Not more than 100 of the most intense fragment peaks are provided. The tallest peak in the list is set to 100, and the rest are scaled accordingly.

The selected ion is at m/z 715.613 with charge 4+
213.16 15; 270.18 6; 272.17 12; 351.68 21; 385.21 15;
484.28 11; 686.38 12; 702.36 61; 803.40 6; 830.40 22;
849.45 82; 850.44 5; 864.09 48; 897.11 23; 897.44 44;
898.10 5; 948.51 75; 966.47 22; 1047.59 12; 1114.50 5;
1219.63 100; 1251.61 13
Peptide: GIVTGDLGVDREGNPKDGLYTPGMELR
Conf.: 90%
Lower-ranked matches: none found
Molecular formula: C122H199N35O42S
Calculated monoisotopic mass: 2858.4233 Da
Bonds covered: 7 of 26
Protein match: Electron transfer flavoprotein-ubiquinone oxidoreductase (PP_4203, Q88F95)
Position in protein: 160-186
Protein's organism: Pseudomonas putida
Precursor neutral mass: 2858.423 Da
Residues the ladder does not order: G1-I2, G5-K16, D17-L19, P22-R27
Fragment annotation:
mz,ion
702.36,y6
864.09,y24^3
897.44,y25^3 iso1
897.11,y25^3
966.47,y8
830.40,y23^3
351.68,y6^2
385.21,int DLGV
1251.61,y11
803.40,y7
270.18,b3

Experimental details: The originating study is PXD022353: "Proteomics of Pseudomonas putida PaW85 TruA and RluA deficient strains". Sample from Pseudomonas putida KT2440. Experimental condition: strain: PaW85 (KT2440 isogenic); material: whole cells; genotype: rluA deletion; medium: M9 glucose + casamino acids; time: mid-log phase. Proteins were cut into peptides with trypsin. The mass spectrometer was LTQ Orbitrap XL.